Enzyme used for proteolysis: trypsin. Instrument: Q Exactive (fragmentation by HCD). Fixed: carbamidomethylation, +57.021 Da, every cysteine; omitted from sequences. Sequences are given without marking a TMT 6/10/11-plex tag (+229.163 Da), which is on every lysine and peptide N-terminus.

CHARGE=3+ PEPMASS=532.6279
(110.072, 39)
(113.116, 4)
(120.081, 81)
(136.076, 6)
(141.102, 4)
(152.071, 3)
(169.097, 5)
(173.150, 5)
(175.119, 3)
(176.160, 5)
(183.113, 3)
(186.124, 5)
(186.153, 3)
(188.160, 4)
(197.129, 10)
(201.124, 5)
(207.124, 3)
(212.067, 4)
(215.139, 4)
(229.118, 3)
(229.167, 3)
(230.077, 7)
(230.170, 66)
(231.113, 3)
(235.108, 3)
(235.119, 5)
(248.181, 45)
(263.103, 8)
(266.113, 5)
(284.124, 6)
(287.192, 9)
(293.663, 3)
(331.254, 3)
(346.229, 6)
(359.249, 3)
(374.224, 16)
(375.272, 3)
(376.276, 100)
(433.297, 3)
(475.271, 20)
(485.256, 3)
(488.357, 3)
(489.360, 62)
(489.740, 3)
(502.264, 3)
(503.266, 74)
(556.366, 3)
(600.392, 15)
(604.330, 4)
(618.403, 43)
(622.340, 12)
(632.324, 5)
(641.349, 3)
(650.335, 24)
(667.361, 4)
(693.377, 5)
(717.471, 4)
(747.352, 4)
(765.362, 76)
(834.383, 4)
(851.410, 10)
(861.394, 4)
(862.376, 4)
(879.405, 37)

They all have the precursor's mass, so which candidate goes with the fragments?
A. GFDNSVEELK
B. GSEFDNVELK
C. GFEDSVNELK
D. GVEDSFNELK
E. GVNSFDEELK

Choose B, GSEFDNVELK.

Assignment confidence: 0.99
Marked peaks:
376.276 → y1+
489.360 → y2+
618.403 → y3+
717.471 → y4+
287.192 → b1+
374.224 → b2+
503.266 → b3+
650.335 → b4+
765.362 → b5+
879.405 → b6+
359.249 → y1-NH3+
600.392 → y3-H2O+
485.256 → b3-H2O+
632.324 → b4-H2O+
747.352 → b5-H2O+
861.394 → b6-H2O+
862.376 → b6-NH3+
346.229 → a2+
475.271 → a3+
622.340 → a4+
851.410 → a6+
201.124 → int(VE-CO)
229.118 → int(VE)
230.077 → int(DN)
235.108 → int(FD-CO)
263.103 → int(FD)
120.081 → imm(F)
230.170 → whole tag